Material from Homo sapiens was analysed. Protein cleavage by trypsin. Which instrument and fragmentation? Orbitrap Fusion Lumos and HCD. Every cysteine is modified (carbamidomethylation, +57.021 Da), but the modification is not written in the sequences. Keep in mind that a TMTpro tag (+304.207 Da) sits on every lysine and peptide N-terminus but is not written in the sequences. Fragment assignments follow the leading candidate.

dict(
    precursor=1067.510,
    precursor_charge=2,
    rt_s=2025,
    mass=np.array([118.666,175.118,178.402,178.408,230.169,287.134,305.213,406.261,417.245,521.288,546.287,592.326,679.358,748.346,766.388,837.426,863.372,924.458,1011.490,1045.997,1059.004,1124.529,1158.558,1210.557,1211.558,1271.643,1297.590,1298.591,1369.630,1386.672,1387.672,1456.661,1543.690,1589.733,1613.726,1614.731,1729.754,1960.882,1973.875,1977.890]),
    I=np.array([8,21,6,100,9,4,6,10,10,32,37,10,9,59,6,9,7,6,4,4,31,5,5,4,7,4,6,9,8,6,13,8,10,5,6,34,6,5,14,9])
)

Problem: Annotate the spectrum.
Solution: y1 +R = 175.118, y3 +LE = 417.245, y4 +E = 546.287, y6 +SD = 748.346, y7 +D = 863.372, y10 +SFL = 1210.557, y11 +S = 1297.590, y15 = 1613.726, b1 +T = 406.261, b2 +D = 521.288, b3 +A = 592.326, b4 +S = 679.358, b5 +S = 766.388, b6 +A = 837.426, b7 +S = 924.458, b8 +S = 1011.490, b9 +F = 1158.558, b10 +L = 1271.643, b11 +D = 1386.672, y2-NH3 = 287.134, whole tag = 305.213, y11 isotope = 1298.591

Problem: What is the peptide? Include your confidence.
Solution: TDASSASSFLDSDELER (confidence 99%)

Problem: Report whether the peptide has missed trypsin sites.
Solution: None present.

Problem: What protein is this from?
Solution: RNA-binding protein 39 (RBM39, Q14498), residues 330 to 346.

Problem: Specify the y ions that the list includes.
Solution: y1, y3, y4, y6, y7, y10, y11 and y15.

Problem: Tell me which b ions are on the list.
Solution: b1, b2, b3, b4, b5, b6, b7, b8, b9, b10 and b11.